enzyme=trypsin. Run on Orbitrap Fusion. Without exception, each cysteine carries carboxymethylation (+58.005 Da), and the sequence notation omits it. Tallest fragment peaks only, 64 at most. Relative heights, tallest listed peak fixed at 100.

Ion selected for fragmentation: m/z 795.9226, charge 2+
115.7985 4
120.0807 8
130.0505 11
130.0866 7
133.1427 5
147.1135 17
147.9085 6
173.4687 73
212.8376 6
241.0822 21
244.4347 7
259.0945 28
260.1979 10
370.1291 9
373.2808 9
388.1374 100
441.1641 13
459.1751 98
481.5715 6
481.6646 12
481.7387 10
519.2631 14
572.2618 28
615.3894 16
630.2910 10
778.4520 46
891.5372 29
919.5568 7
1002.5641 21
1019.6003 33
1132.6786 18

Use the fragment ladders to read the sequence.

At charge 2+, a precursor m/z of 795.9226 gives a neutral mass of 1589.831 Da.

y series | from C-terminus | start H2O + H+ (19.018):
y1 147.1135: +128.0957 = K
y2 260.1979: +113.0844 = L/I
y3 373.2808: +113.0829 = L/I
y5 615.3894: +242.1086 = a gap (could be E + L/I, or N + Q, in either order)
y6 778.4520: +163.0626 = Y
y7 891.5372: +113.0852 = L/I
y8 1019.6003: +128.0631 = Q
y9 1132.6786: +113.0783 = L/I
What is left from the last y ion to MH+: 458.16 = a gap, left open

Beginning at a proton (1.007), read the b ions from the N-terminus:
b1 130.0505: +129.0432 = a mass that would fit E
b2 259.0945: +129.0440 = E
b3 388.1374: +129.0429 = E
b4 459.1751: +71.0377 = A
b5 572.2618: +113.0867 = L/I

These steps get as far as [129.0432]EEALQLY[242.1086]LLK, leaving the gaps open. Mass does not tell L from I, so L stands for either.

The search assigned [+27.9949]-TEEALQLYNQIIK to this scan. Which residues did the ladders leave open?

The gap of 129.0432 is [+27.9949]-T, calculated 129.043.
The gap of 242.1086 is NQ, calculated 242.102.
The whole peptide comes to 1589.830 Da, against 1589.831 measured.

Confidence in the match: 0.90
Assigned peaks:
130.0505: b1+
130.0866: y1-NH3+
147.1135: y1+
241.0822: b2-H2O+
259.0945: b2+
260.1979: y2+
370.1291: b3-H2O+
373.2808: y3+
388.1374: b3+
441.1641: b4-H2O+
459.1751: b4+
519.2631: internal-QLYN
572.2618: b5+
615.3894: y5+
778.4520: y6+
891.5372: y7+
1002.5641: y8-NH3+
1019.6003: y8+
1132.6786: y9+